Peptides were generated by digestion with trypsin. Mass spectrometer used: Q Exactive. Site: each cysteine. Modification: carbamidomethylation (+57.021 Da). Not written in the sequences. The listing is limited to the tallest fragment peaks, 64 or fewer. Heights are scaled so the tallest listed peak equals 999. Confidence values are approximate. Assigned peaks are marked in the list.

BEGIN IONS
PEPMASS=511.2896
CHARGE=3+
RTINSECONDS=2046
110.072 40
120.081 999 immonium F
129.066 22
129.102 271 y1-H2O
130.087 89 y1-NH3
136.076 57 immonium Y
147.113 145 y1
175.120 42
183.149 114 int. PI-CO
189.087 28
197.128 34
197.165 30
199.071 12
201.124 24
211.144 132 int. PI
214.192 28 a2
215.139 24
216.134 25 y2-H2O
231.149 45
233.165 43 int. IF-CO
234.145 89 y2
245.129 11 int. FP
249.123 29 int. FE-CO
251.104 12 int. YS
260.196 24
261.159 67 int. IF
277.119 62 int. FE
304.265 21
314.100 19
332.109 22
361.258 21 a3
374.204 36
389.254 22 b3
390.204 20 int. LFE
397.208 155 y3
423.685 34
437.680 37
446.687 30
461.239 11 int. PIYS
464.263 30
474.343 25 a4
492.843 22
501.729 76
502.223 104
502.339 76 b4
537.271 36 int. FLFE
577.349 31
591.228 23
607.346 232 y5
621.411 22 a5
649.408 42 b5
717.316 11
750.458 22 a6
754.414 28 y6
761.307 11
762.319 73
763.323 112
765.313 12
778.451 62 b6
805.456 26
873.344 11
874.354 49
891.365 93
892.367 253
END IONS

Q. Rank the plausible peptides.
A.
- KIFLFEFPIYSK - high